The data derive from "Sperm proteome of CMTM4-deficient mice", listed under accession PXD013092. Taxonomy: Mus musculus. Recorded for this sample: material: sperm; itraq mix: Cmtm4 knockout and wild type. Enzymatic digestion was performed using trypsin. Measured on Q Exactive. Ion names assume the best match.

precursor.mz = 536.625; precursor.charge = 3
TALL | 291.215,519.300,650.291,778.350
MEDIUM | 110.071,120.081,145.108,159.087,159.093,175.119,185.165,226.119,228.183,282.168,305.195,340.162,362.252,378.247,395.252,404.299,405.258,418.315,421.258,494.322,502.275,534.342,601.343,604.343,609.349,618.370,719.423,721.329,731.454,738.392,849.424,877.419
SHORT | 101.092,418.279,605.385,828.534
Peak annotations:
y1 +K(itraq4) 291.215
y2 +N 405.258
y3 +N 519.300
y4 +V 618.370
y5 +I 731.454
b4 650.291
b5 +A 721.329
b6 +G 778.350
b7 +V 877.419
y3-NH3 502.275
y4-NH3 601.343
a7 849.424
imm. F 120.081
cleaved tag 145.108
Leading candidate: (itraq4)-FEDNAGVIVNNK(itraq4) - secure, 99%
PTMs: an iTRAQ 4-plex tag on the N-terminus and an iTRAQ 4-plex tag on K12 | Chemical formula: C65[13C]6H114N18[15N]2O22 | Intensity explained: 56% | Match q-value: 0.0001 | Neutral mass: 1606.853 Da | Order not fixed by the main ion series: F1-N4